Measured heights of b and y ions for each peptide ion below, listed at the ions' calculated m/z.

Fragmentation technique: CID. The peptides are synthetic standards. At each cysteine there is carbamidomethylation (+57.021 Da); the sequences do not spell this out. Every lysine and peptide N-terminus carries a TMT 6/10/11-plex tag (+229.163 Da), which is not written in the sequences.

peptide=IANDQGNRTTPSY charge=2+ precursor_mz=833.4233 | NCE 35
  mz 269.113 intensity 1 y2
  mz 343.254 intensity 14 b1
  mz 366.166 intensity 8 y3
  mz 414.291 intensity 9 b2
  mz 467.214 intensity 1 y4
  mz 528.334 intensity 9 b3
  mz 549.796 intensity 10 b8++
  mz 600.320 intensity 3 b9++
  mz 626.781 intensity 4 y11++
  mz 643.361 intensity 100 b4
  mz 650.844 intensity 12 b10++
  mz 699.370 intensity 1 b11++
  mz 724.362 intensity 3 y6
  mz 742.886 intensity 9 b12++
  mz 771.420 intensity 8 b5
  mz 838.405 intensity 1 y7
  mz 895.427 intensity 7 y8
  mz 942.484 intensity 5 b7
  mz 1023.485 intensity 73 y9
  mz 1098.585 intensity 2 b8
  mz 1138.512 intensity 6 y10
  mz 1199.633 intensity 1 b9
  mz 1252.555 intensity 9 y11
  mz 1300.681 intensity 8 b10
  mz 1323.592 intensity 27 y12

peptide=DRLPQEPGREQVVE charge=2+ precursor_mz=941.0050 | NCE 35
  mz 345.197 intensity 5 b1
  mz 501.298 intensity 7 b2
  mz 614.382 intensity 4 b3
  mz 639.859 intensity 5 b9++
  mz 690.859 intensity 1 y12++
  mz 704.381 intensity 14 b10++
  mz 711.435 intensity 1 b4
  mz 759.400 intensity 12 y6
  mz 768.910 intensity 100 y13++
  mz 816.421 intensity 1 y7
  mz 817.944 intensity 11 b12++
  mz 839.494 intensity 9 b5
  mz 867.478 intensity 34 b13++
  mz 913.474 intensity 67 y8
  mz 968.536 intensity 44 b6
  mz 1042.516 intensity 2 y9
  mz 1122.610 intensity 2 b8
  mz 1267.628 intensity 20 y11
  mz 1380.712 intensity 8 y12
  mz 1536.813 intensity 2 y13

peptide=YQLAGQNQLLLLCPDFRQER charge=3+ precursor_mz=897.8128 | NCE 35
  mz 294.664 intensity 1 y4++
  mz 304.162 intensity 5 y2
  mz 368.198 intensity 100 y5++
  mz 393.234 intensity 24 b1
  mz 432.220 intensity 14 y3
  mz 474.238 intensity 8 y7++
  mz 521.292 intensity 47 b2
  mz 554.254 intensity 9 y8++
  mz 588.321 intensity 3 y4
  mz 610.796 intensity 8 y9++
  mz 634.376 intensity 53 b3
  mz 667.338 intensity 12 y10++
  mz 705.413 intensity 82 b4
  mz 723.880 intensity 7 y11++
  mz 735.390 intensity 38 y5
  mz 762.435 intensity 24 b5
  mz 780.422 intensity 9 y12++
  mz 844.451 intensity 11 y13++
  mz 850.417 intensity 4 y6
  mz 890.493 intensity 9 b6
  mz 901.473 intensity 1 y14++
  mz 947.469 intensity 19 y7
  mz 965.502 intensity 7 y15++
  mz 994.013 intensity 50 y16++
  mz 1004.536 intensity 19 b7
  mz 1029.531 intensity 73 y17++
  mz 1086.073 intensity 55 y18++
  mz 1107.500 intensity 12 y8
  mz 1130.609 intensity 14 b17++
  mz 1132.595 intensity 31 b8
  mz 1150.102 intensity 64 y19++
  mz 1194.638 intensity 7 b18++
  mz 1220.584 intensity 8 y9
  mz 1245.679 intensity 31 b9
  mz 1259.160 intensity 97 b19++
  mz 1333.668 intensity 5 y10
  mz 1358.763 intensity 19 b10
  mz 1446.752 intensity 3 y11
  mz 1471.847 intensity 14 b11
  mz 1584.931 intensity 12 b12
  mz 1744.962 intensity 7 b13
  mz 1957.042 intensity 24 b15

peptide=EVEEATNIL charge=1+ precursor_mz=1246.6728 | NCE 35
  mz 359.213 intensity 1 b1
  mz 458.281 intensity 3 b2
  mz 587.324 intensity 9 b3
  mz 716.366 intensity 17 b4
  mz 787.404 intensity 16 b5
  mz 888.451 intensity 17 b6
  mz 1002.494 intensity 47 b7
  mz 1115.578 intensity 100 b8

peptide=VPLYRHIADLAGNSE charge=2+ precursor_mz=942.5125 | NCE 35
  mz 329.239 intensity 30 b1
  mz 406.157 intensity 1 y4
  mz 426.291 intensity 2 b2
  mz 477.194 intensity 3 y5
  mz 539.375 intensity 4 b3
  mz 554.845 intensity 4 b7++
  mz 590.278 intensity 12 y6
  mz 647.877 intensity 100 b9++
  mz 702.439 intensity 7 b4
  mz 704.419 intensity 24 b10++
  mz 705.305 intensity 2 y7
  mz 729.870 intensity 1 y13++
  mz 739.938 intensity 38 b11++
  mz 768.448 intensity 18 b12++
  mz 776.342 intensity 9 y8
  mz 778.397 intensity 17 y14++
  mz 825.470 intensity 43 b13++
  mz 858.540 intensity 10 b5
  mz 868.986 intensity 25 b14++
  mz 889.426 intensity 6 y9
  mz 995.599 intensity 6 b6
  mz 1026.485 intensity 6 y10
  mz 1108.683 intensity 10 b7
  mz 1179.720 intensity 7 b8
  mz 1182.586 intensity 6 y11
  mz 1294.747 intensity 33 b9
  mz 1345.650 intensity 4 y12
  mz 1407.831 intensity 3 b10
  mz 1458.734 intensity 2 y13
  mz 1478.868 intensity 3 b11
  mz 1555.786 intensity 89 y14

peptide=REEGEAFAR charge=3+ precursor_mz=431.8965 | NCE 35
  mz 175.119 intensity 34 y1
  mz 193.639 intensity 10 b1++
  mz 197.116 intensity 2 y3++
  mz 232.634 intensity 2 y4++
  mz 246.156 intensity 17 y2
  mz 258.161 intensity 14 b2++
  mz 322.682 intensity 66 b3++
  mz 351.193 intensity 10 b4++
  mz 386.271 intensity 3 b1
  mz 393.224 intensity 40 y3
  mz 415.714 intensity 58 b5++
  mz 451.232 intensity 41 b6++
  mz 464.262 intensity 70 y4
  mz 524.767 intensity 82 b7++
  mz 560.285 intensity 100 b8++
  mz 593.304 intensity 12 y5
  mz 644.357 intensity 2 b3
  mz 650.326 intensity 38 y6
  mz 779.368 intensity 5 y7
  mz 901.458 intensity 6 b6
  mz 908.411 intensity 3 y8
  mz 1048.526 intensity 3 b7

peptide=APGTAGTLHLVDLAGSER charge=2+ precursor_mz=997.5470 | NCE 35
  mz 301.207 intensity 7 b1
  mz 398.260 intensity 2 b2
  mz 448.215 intensity 4 y4
  mz 480.261 intensity 2 y9++
  mz 518.293 intensity 4 b9++
  mz 519.252 intensity 3 y5
  mz 556.329 intensity 4 b4
  mz 574.835 intensity 2 b10++
  mz 624.369 intensity 2 b11++
  mz 627.366 intensity 7 b5
  mz 632.336 intensity 52 y6
  mz 655.857 intensity 6 y12++
  mz 681.883 intensity 5 b12++
  mz 684.388 intensity 2 b6
  mz 719.886 intensity 6 y14++
  mz 738.425 intensity 2 b13++
  mz 747.363 intensity 14 y7
  mz 770.410 intensity 3 y15++
  mz 785.435 intensity 12 b7
  mz 798.921 intensity 13 y16++
  mz 802.454 intensity 5 b15++
  mz 846.432 intensity 15 y8
  mz 847.447 intensity 100 y17++
  mz 898.520 intensity 12 b8
  mz 910.491 intensity 10 b17++
  mz 959.516 intensity 16 y9
  mz 1035.578 intensity 8 b9
  mz 1096.575 intensity 16 y10
  mz 1148.662 intensity 4 b10
  mz 1209.659 intensity 10 y11
  mz 1247.731 intensity 7 b11
  mz 1310.706 intensity 4 y12
  mz 1362.758 intensity 36 b12
  mz 1367.728 intensity 11 y13
  mz 1438.765 intensity 5 y14
  mz 1475.842 intensity 3 b13
  mz 1539.812 intensity 2 y15
  mz 1546.879 intensity 1 b14
  mz 1596.834 intensity 2 y16
  mz 1693.887 intensity 31 y17
  mz 1819.975 intensity 6 b17

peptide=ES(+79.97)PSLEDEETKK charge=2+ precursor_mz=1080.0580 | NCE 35
  mz 359.213 intensity 12 b1
  mz 376.276 intensity 15 y1
  mz 526.211 intensity 18 b2
  mz 604.350 intensity 2 y6++
  mz 725.414 intensity 6 y8++
  mz 733.534 intensity 13 y2
  mz 768.930 intensity 15 y9++
  mz 817.456 intensity 47 y10++
  mz 823.380 intensity 3 b5
  mz 834.581 intensity 34 y3
  mz 892.424 intensity 30 b11++
  mz 900.955 intensity 8 y11++
  mz 952.423 intensity 47 b6
  mz 963.624 intensity 19 y4
  mz 1067.450 intensity 19 b7
  mz 1092.667 intensity 77 y5
  mz 1196.492 intensity 8 b8
  mz 1207.693 intensity 31 y6
  mz 1325.535 intensity 9 b9
  mz 1336.736 intensity 23 y7
  mz 1449.820 intensity 11 y8
  mz 1536.852 intensity 3 y9
  mz 1633.905 intensity 100 y10
  mz 1783.840 intensity 4 b11
  mz 1800.903 intensity 4 y11

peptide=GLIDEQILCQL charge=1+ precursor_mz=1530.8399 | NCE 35
  mz 513.360 intensity 8 b3
  mz 628.387 intensity 66 b4
  mz 757.429 intensity 27 b5
  mz 774.418 intensity 10 y6
  mz 885.488 intensity 80 b6
  mz 998.572 intensity 99 b7
  mz 1111.656 intensity 100 b8
  mz 1244.656 intensity 2 y10
  mz 1271.687 intensity 49 b9
  mz 1399.745 intensity 82 b10

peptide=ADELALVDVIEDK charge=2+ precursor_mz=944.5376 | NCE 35
  mz 301.207 intensity 5 b1
  mz 376.276 intensity 55 y1
  mz 416.234 intensity 40 b2
  mz 491.303 intensity 15 y2
  mz 545.277 intensity 40 b3
  mz 620.345 intensity 20 y3
  mz 658.361 intensity 45 b4
  mz 672.403 intensity 90 y10++
  mz 729.398 intensity 75 b5
  mz 733.429 intensity 25 y4
  mz 832.498 intensity 100 y5
  mz 842.482 intensity 75 b6
  mz 1046.593 intensity 35 y7
  mz 1056.578 intensity 60 b8
  mz 1155.646 intensity 25 b9
  mz 1159.677 intensity 25 y8
  mz 1230.714 intensity 25 y9
  mz 1268.730 intensity 10 b10
  mz 1343.798 intensity 10 y10
  mz 1397.773 intensity 5 b11
  mz 1472.841 intensity 15 y11
  mz 1512.799 intensity 25 b12
  mz 1587.868 intensity 5 y12

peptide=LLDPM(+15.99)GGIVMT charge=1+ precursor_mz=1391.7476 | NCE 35
  mz 456.338 intensity 5 b2
  mz 571.365 intensity 94 b3
  mz 815.453 intensity 7 b5
  mz 821.390 intensity 30 y8
  mz 872.475 intensity 4 b6
  mz 929.496 intensity 10 b7
  mz 936.417 intensity 2 y9
  mz 1042.580 intensity 29 b8
  mz 1049.501 intensity 3 y10
  mz 1141.649 intensity 39 b9
  mz 1272.689 intensity 100 b10

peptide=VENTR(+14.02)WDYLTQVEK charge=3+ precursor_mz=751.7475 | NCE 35
  mz 329.239 intensity 4 b1
  mz 376.276 intensity 17 y1
  mz 417.250 intensity 1 y5++
  mz 422.248 intensity 4 b5++
  mz 458.281 intensity 6 b2
  mz 473.792 intensity 1 y6++
  mz 505.318 intensity 20 y2
  mz 515.288 intensity 2 b6++
  mz 555.324 intensity 2 y7++
  mz 572.324 intensity 4 b3
  mz 572.801 intensity 100 b7++
  mz 604.387 intensity 19 y3
  mz 612.837 intensity 1 y8++
  mz 654.333 intensity 15 b8++
  mz 673.372 intensity 7 b4
  mz 705.877 intensity 6 y9++
  mz 710.875 intensity 17 b9++
  mz 732.445 intensity 13 y4
  mz 761.399 intensity 6 b10++
  mz 825.428 intensity 23 b11++
  mz 833.493 intensity 17 y5
  mz 841.459 intensity 4 y11++
  mz 843.489 intensity 2 b5
  mz 874.962 intensity 11 b12++
  mz 898.481 intensity 10 y12++
  mz 939.483 intensity 16 b13++
  mz 946.577 intensity 6 y6
  mz 963.002 intensity 12 y13++
  mz 1029.568 intensity 2 b6
  mz 1109.640 intensity 32 y7
  mz 1144.595 intensity 5 b7
  mz 1307.658 intensity 1 b8
  mz 1410.747 intensity 2 y9
  mz 1420.742 intensity 3 b9

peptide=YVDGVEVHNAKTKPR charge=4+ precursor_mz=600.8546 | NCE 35
  mz 175.119 intensity 1 y1
  mz 244.164 intensity 1 y4+++
  mz 272.172 intensity 4 y2
  mz 363.250 intensity 1 y5+++
  mz 365.742 intensity 6 y4++
  mz 386.929 intensity 7 y6+++
  mz 393.234 intensity 8 b1
  mz 424.943 intensity 4 y7+++
  mz 470.630 intensity 39 y8+++
  mz 492.302 intensity 6 b2
  mz 503.652 intensity 100 y9+++
  mz 544.371 intensity 7 y5++
  mz 546.667 intensity 28 y10+++
  mz 557.647 intensity 7 b11+++
  mz 564.798 intensity 9 b8++
  mz 579.890 intensity 41 y6++
  mz 591.330 intensity 8 b12+++
  mz 607.329 intensity 32 b3
  mz 621.819 intensity 5 b9++
  mz 629.430 intensity 4 y3
  mz 636.911 intensity 70 y7++
  mz 664.350 intensity 28 b4
  mz 670.062 intensity 16 y14+++
  mz 705.441 intensity 72 y8++
  mz 710.416 intensity 20 b13+++
  mz 730.477 intensity 3 y4
  mz 742.766 intensity 39 b14+++
  mz 754.975 intensity 28 y9++
  mz 763.419 intensity 20 b5
  mz 819.496 intensity 24 y10++
  mz 835.967 intensity 2 b11++
  mz 892.461 intensity 45 b6
  mz 897.541 intensity 4 y12++
  mz 955.055 intensity 4 y13++
  mz 991.530 intensity 16 b7
  mz 1004.589 intensity 8 y14++